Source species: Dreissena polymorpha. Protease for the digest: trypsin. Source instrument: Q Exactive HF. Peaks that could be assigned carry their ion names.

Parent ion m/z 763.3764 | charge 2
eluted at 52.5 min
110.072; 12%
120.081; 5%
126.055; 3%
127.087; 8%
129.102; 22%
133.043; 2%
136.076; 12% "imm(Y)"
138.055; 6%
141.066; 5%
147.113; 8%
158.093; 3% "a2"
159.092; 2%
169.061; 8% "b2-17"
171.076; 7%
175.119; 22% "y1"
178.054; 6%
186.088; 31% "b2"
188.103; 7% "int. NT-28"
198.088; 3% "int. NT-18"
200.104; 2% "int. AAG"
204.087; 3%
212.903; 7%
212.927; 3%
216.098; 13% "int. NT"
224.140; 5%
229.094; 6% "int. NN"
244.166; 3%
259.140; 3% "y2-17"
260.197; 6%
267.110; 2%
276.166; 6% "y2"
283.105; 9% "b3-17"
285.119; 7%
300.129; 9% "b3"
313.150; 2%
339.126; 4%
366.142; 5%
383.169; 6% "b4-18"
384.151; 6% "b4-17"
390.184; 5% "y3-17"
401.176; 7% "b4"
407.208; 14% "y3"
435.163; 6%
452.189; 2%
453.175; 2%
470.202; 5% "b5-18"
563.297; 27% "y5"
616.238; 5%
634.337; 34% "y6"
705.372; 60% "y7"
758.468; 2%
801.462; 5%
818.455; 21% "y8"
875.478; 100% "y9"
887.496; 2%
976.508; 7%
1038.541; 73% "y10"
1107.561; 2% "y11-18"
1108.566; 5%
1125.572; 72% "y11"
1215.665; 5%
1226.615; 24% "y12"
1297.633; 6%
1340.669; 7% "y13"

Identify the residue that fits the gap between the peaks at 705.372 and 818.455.
The peaks are 113.083 apart, matching leucine or isoleucine (L/I) with residue mass 113.084.

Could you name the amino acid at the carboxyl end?
R, arginine.

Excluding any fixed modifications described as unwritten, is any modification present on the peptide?
The answer is no.

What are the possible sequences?
ANNTSYGLAAGVMTR (very strong, 99%)

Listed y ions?
y1, y2, y3, y5, y6, y7, y8, y9, y10, y11, y12 and y13.